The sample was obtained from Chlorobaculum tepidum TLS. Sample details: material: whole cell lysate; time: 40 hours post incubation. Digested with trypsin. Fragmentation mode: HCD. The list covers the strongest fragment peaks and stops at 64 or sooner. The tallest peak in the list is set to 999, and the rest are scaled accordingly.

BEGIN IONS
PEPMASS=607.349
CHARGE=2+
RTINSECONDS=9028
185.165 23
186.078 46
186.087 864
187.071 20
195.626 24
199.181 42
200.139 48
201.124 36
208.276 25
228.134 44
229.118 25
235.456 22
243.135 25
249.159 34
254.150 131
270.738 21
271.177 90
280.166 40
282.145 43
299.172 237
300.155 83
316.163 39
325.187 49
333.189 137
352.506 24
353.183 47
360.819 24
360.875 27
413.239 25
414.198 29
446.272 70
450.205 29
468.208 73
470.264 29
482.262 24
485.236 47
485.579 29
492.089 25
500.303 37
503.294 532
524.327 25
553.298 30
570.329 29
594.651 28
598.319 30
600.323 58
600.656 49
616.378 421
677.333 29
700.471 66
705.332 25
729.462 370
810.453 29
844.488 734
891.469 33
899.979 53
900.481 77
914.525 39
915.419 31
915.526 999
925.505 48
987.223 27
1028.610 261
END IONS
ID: ANIADLLGIGTR (prob. 99%)
Formula: C52H92N16O17; Monoisotopic mass: 1212.6826 Da; Intensity explained: 79%; Bonds covered: 8 of 11; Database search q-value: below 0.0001; Protein: DUF4438 domain-containing protein (CT1979, Q8KB19); Protein positions: 293-304; Measured neutral mass: 1212.683 Da
Ions assigned: {"b2": 186.09, "internal AD": 187.07, "internal NI-CO": 200.14, "internal DL-CO": 201.12, "internal NI": 228.13, "internal DL": 229.12, "a3": 271.18, "b3-NH3": 282.15, "b3": 299.17, "internal IAD": 300.16, "y3-NH3": 316.16, "y3": 333.19, "b4-NH3": 353.18, "internal IADL": 413.24, "internal NIAD": 414.20, "y4": 446.27, "b5-NH3": 468.21, "b5": 485.24, "y5": 503.29, "a6": 570.33, "b6": 598.32, "y6": 616.38, "y7": 729.46, "y8": 844.49, "y9": 915.53, "y10": 1028.61}